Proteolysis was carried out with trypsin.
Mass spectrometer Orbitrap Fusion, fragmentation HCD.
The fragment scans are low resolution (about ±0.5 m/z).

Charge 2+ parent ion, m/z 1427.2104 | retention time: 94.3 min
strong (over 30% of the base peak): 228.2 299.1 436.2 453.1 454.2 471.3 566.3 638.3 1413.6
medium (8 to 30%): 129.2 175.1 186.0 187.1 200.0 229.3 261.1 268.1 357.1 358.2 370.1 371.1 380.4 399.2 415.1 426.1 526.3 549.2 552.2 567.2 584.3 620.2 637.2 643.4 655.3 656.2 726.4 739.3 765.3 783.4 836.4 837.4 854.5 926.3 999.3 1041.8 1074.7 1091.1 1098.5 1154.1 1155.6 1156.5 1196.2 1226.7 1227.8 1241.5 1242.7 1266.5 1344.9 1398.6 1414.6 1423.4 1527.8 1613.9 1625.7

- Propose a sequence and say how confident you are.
  NALATIAQAQEESLGDNKPADDLLNLE
How sure: 0.99

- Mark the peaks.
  {"186.0": "b2", "261.1": "y2", "299.1": "b3", "357.1": "y3-H2O", "370.1": "b4", "453.1": "b5-H2O", "471.3": "b5", "566.3": "b6-H2O", "567.2": "b6-H2O M+1", "584.3": "b6", "638.3": "b7-NH3", "655.3": "b7", "783.4": "b8", "836.4": "b9-H2O", "837.4": "b9-NH3", "854.5": "b9", "999.3": "y9", "1091.1": "y20-H2O²⁺", "1241.5": "y11", "1413.6": "y13", "1414.6": "y13 M+1", "1613.9": "y15"}

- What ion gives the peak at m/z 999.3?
  That's y9 at m/z 999.3, in other words the last 9 residues (PADDLLNLE), charge 1+.

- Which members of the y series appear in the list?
  y2, y9, y11, y13 and y15.